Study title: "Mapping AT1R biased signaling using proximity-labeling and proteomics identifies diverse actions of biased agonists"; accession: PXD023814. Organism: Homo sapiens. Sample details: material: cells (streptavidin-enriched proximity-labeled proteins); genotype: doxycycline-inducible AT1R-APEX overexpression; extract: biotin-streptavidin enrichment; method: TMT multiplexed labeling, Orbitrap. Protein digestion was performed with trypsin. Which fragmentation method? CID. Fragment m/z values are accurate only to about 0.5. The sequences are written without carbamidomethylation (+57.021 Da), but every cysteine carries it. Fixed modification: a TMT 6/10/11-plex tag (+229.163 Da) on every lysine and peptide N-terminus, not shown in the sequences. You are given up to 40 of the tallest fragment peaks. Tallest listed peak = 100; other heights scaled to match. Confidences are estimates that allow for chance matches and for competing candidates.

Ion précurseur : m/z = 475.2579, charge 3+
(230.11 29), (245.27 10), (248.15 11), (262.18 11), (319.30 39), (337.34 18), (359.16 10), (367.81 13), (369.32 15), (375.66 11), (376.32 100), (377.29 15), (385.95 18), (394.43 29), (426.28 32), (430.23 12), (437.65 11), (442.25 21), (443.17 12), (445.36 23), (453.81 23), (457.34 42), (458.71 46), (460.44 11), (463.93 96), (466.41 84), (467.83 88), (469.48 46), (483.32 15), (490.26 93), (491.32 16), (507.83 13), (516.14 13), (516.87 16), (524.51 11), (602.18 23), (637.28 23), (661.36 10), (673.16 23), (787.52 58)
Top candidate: EENANFNK
Match confidence: confident, 99%
Mods: only the fixed ones | Molecular formula: C56[13C]8H100N14[15N]2O20 | Monoisotopic mass: 1422.7509 Da | Intensity explained: 47% | Source protein: C-X-C chemokine receptor type 4 (CXCR4, P61073) | Taxon: Homo sapiens | Measured neutral mass: 1422.752 Da | Order not fixed by the main ion series: E2-N3, N7-K8
Labelled peaks: 490.26 = y2; 637.28 = y3; 319.30 = y3++; 359.16 = b1; 602.18 = b3; 673.16 = b4; 337.34 = b4++; 394.43 = b5++; 467.83 = b6++; 458.71 = b6-H2O++; 376.32 = y1 or y4++; 469.48 = precursor-H2O+++; 491.32 = y2 isotope